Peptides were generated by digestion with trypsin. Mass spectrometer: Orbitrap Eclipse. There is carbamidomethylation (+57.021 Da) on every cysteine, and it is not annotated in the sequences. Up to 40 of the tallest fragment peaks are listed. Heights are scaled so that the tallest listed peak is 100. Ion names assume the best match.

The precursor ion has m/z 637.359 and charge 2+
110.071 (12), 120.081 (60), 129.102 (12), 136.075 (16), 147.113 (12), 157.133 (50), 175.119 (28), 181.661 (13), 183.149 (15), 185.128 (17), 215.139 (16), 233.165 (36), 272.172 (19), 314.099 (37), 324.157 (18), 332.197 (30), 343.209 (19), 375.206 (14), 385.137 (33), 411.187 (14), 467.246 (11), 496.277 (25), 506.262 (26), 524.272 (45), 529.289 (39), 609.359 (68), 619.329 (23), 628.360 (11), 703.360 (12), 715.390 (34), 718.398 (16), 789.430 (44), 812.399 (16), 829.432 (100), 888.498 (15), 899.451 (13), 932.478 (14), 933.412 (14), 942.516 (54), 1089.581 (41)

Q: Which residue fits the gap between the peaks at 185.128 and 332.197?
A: The difference is 147.069, which corresponds to phenylalanine (F), residue mass 147.068.

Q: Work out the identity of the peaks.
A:
120.081 → imm(F)
157.133 → a2
175.119 → y1
185.128 → b2
272.172 → y2
332.197 → b3
343.209 → y3
375.206 → internal FIN
529.289 → y4
628.360 → y5
715.390 → y6
812.399 → y7-NH3
829.432 → y7
942.516 → y8
1089.581 → y9

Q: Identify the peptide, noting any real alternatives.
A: AIFINSVWAPR - 0.99

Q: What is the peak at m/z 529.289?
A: m/z 529.289 is identified as y4, representing the last 4 residues (WAPR), charge 1+.

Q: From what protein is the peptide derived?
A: Probable transcriptional regulatory protein (Rv1167c, O50423), residues 124 to 134.

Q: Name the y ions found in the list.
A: y1, y2, y3, y4, y5, y6, y7, y8 and y9.